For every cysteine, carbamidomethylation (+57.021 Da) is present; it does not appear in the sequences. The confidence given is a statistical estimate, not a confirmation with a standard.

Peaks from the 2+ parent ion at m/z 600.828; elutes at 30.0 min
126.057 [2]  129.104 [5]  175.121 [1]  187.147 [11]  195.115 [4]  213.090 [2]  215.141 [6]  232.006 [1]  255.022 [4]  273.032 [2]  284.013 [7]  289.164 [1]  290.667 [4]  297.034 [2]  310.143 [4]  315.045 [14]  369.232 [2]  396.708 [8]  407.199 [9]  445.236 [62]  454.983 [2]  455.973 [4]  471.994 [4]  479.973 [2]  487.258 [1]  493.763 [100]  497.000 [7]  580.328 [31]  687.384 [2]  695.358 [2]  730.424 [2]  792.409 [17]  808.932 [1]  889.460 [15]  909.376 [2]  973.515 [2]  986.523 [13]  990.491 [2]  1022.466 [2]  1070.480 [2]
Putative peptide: TLPPPDPNPPR
Match confidence: 99%
Mods: none; Theoretical neutral mass: 1199.6299 Da; Explained intensity: 80%; Bonds covered: 7 of 10; Protein: Amyloid beta A4 precursor protein-binding family B member 1-interacting protein (APBB1IP, Q7Z5R6); Protein's organism: Homo sapiens; Stretches of unproven order: T1-L2, P7-N8
Explained peaks: 175.121 y1 | 187.147 a2 | 195.115 PP internal | 213.090 PD internal | 215.141 b2 | 290.667 y5++ | 310.143 PPD internal | 369.232 y3 | 396.708 y7++ | 407.199 PPPD internal | 445.236 y8++ | 493.763 y9++ | 580.328 y5 | 695.358 y6 | 792.409 y7 | 889.460 y8 | 986.523 y9

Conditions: The specimen is from Homo sapiens. Fragmentation mode: HCD.